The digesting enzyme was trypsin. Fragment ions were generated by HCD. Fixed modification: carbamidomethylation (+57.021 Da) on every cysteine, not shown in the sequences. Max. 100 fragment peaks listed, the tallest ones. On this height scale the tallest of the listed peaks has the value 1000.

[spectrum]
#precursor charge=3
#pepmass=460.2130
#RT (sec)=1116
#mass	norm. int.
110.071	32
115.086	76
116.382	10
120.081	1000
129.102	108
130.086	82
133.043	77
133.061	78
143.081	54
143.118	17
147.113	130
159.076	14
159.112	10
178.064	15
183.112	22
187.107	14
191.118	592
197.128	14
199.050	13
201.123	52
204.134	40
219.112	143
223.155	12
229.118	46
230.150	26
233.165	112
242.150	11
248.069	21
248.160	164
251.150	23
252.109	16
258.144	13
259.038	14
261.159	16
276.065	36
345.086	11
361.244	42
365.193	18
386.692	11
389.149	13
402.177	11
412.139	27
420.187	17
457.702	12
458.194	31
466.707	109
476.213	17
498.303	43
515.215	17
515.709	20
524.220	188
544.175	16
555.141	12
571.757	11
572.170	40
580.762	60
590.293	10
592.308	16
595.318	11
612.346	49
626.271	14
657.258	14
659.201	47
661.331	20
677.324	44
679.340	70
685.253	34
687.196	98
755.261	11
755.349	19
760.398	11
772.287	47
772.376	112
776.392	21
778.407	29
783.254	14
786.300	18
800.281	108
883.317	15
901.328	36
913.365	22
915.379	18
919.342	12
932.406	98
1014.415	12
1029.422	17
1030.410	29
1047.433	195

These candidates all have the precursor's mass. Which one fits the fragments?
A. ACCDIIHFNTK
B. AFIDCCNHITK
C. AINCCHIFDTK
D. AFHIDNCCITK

Answer: B
In terms of matched b and y ions, the counts are 2 for A, 13 for B, 3 for C and 5 for D.

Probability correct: 99%
Ions assigned: 110.071 = immonium H, 120.081 = immonium F, 129.102 = y1-H2O, 130.086 = y1-NH3, 133.043 = immonium C(cam), 147.113 = y1, 191.118 = a2, 201.123 = int. ID-CO, 219.112 = b2, 223.155 = int. HI-CO, 229.118 = int. ID, 230.150 = y2-H2O, 233.165 = int. FI-CO, 248.069 = int. DC-CO, 248.160 = y2, 251.150 = int. HI, 252.109 = int. NH, 261.159 = int. FI, 276.065 = int. DC, 361.244 = y3, 365.193 = int. NHI, 386.692 = y6²⁺, 389.149 = int. IDC, 412.139 = int. CNH, 457.702 = y7-H2O²⁺, 458.194 = y7-NH3²⁺, 466.707 = y7²⁺, 498.303 = y4, 515.215 = y8-H2O²⁺, 515.709 = y8-NH3²⁺, 524.220 = y8²⁺, 571.757 = y9-H2O²⁺, 572.170 = int. CCNH, 580.762 = y9²⁺, 595.318 = y5-NH3, 612.346 = y5, 755.349 = y6-NH3, 772.376 = y6, 915.379 = y7-NH3, 932.406 = y7, 1029.422 = y8-H2O, 1030.410 = y8-NH3, 1047.433 = y8